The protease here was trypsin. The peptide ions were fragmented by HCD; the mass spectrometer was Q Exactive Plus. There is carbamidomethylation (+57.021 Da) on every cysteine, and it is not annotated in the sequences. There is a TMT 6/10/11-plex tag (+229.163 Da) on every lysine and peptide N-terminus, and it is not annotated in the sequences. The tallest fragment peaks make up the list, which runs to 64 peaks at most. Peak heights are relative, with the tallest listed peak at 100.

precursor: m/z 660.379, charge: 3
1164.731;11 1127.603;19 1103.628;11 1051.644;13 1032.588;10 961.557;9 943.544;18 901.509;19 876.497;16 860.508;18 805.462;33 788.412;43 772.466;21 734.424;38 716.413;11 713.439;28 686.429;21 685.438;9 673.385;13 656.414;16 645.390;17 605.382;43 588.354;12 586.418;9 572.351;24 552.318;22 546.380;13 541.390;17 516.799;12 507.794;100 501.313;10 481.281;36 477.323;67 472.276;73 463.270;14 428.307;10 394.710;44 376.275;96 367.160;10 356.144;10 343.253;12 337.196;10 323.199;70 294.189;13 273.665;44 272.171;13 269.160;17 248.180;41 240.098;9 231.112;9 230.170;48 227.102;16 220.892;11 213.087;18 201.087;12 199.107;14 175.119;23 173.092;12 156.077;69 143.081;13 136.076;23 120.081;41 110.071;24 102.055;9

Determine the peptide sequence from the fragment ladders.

Precursor (3+) at m/z 660.379: neutral mass 1978.115 Da.

In the y series, reading runs from the C-terminus and begins at water plus a proton (19.018):
y1 376.275: +357.257 = K(+229.16)
y2 477.323: +101.048 = T
y3 605.382: +128.059 = Q
y4 734.424: +129.042 = E
y5 805.462: +71.038 = A
y6 876.497: +71.035 = A
End of the y ladder to MH+: 1102.63 = a stretch of undetermined residues

b series, read from the N-terminus, starting from a proton (1.007):
b2 428.307: +427.300 = possibly V + V, after taking off the terminal +229.16
b3 541.390: +113.083 = L/I
b4 656.414: +115.024 = D
b5 713.439: +57.025 = G
b6 860.508: +147.069 = F
b7 961.557: +101.049 = T
b8 1032.588: +71.031 = A
b9 1103.628: +71.040 = A

Together the steps give [427.300]LDGFTAAAAEQTK, with each open stretch written as its mass. Any L could be I.

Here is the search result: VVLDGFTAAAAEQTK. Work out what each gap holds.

427.300 Da is [+229.1629]-VV, whose residues add up to 427.300.
Peptide mass: 1978.114 Da (calculated).

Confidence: confident, 99%
Fragment annotation: y_1 = 376.28 | y_2 = 477.32 | y_3 = 605.38 | y_4 = 734.42 | y_5 = 805.46 | y_6 = 876.50 | b_2 = 428.31 | b_3 = 541.39 | b_4 = 656.41 | b_5 = 713.44 | b_6 = 860.51 | b_7 = 961.56 | b_8 = 1032.59 | b_9 = 1103.63 | y_3-NH3 = 588.35 | y_3-H2O++ = 294.19 | y_4-H2O = 716.41 | b_7-H2O = 943.54 | imm. E = 102.06 | imm. F = 120.08 | whole tag = 230.17